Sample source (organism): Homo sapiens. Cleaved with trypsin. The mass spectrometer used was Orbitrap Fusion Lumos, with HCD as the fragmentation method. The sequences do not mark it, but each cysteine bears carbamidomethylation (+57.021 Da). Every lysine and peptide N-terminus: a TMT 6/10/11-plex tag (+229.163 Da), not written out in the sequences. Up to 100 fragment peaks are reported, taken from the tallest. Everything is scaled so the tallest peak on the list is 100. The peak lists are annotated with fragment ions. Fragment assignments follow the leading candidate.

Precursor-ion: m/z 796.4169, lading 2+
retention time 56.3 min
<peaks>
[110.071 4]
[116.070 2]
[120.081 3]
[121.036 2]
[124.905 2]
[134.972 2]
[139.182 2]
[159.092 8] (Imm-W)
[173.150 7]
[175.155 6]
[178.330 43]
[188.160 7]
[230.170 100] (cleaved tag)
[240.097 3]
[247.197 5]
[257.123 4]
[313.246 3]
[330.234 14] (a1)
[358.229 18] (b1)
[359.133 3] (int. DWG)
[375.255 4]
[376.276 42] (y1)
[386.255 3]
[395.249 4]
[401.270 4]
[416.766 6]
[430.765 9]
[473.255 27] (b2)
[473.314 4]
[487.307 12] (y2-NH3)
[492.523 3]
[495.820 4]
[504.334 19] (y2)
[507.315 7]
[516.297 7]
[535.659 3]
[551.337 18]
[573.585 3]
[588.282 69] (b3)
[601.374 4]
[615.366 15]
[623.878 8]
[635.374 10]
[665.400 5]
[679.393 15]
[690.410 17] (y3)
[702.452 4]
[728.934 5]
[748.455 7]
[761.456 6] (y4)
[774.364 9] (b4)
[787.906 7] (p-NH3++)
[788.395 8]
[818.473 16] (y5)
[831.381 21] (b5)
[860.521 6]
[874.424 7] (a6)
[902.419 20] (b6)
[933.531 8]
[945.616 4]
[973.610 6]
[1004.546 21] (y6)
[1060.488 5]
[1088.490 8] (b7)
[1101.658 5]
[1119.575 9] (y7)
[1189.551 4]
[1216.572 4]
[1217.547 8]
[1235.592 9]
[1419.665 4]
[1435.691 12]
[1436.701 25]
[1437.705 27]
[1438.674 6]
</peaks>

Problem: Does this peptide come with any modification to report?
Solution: No, none.

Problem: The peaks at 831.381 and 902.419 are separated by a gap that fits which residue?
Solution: Difference 71.038, in line with alanine (A) (residue mass 71.037).

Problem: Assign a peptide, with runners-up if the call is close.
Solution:
1. QDDWGAWQK (confident, 99%)

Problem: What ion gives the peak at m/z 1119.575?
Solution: Ion y7 is the peak at m/z 1119.575: the last 7 residues (DWGAWQK), charge 1+.

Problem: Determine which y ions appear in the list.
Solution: y1, y2, y3, y4, y5, y6 and y7.

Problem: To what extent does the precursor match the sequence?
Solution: Against the calculated m/z of 796.4171, the error is -0.2 ppm.

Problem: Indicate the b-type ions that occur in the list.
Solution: b1, b2, b3, b4, b5, b6 and b7.